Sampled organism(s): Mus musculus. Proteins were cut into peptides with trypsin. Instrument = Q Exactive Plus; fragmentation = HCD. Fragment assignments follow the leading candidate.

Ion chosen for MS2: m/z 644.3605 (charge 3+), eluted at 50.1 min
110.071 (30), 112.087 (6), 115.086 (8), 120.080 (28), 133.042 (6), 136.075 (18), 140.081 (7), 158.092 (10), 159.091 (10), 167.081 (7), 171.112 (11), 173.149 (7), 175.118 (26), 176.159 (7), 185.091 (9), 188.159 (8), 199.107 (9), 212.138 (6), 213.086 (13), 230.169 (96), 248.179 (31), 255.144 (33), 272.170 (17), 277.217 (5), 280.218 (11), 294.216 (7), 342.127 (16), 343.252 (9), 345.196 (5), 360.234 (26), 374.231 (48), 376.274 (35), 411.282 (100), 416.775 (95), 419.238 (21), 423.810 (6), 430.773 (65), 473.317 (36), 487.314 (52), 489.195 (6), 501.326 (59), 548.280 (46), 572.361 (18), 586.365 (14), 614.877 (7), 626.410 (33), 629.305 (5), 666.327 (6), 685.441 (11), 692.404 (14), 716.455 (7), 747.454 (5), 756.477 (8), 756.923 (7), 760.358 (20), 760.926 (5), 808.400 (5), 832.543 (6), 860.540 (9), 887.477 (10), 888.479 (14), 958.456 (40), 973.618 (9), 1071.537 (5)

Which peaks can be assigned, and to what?
175.12 -> y1 +R | 272.17 -> y2 +P | 419.24 -> y3 +F | 548.28 -> y4 +E | 760.36 -> y6 +PD | 958.46 -> y8 +PT | 1071.54 -> y9 +L | 294.22 -> b1++ +(+229.16)-K(+229.16) | 747.45 -> b2 +C(+57.02) | 374.23 -> b2++ | 860.54 -> b3 +L | 430.77 -> b3++ | 973.62 -> b4 +L | 487.31 -> b4++ | 586.37 -> b6++ +PT | 692.40 -> b8++ +PD | 756.92 -> b9++ +E | 158.09 -> y1-NH3 | 255.14 -> y2-NH3 | 832.54 -> a3 | 342.13 -> PDE internal | 489.20 -> PDEF internal | 112.09 -> Imm-R-NH3 | 120.08 -> Imm-F | 133.04 -> Imm-C(cam) | 230.17 -> whole tag

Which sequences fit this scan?
  (+229.16)-K(+229.16)C(+57.02)LLPTPDEFPR (99%)

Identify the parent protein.
pre-mRNA 3' end processing protein WDR33 (Wdr33, Q8K4P0), residues 1155 to 1166.

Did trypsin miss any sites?
The sequence shows 1: after K1.

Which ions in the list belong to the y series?
y1, y2, y3, y4, y6, y8 and y9.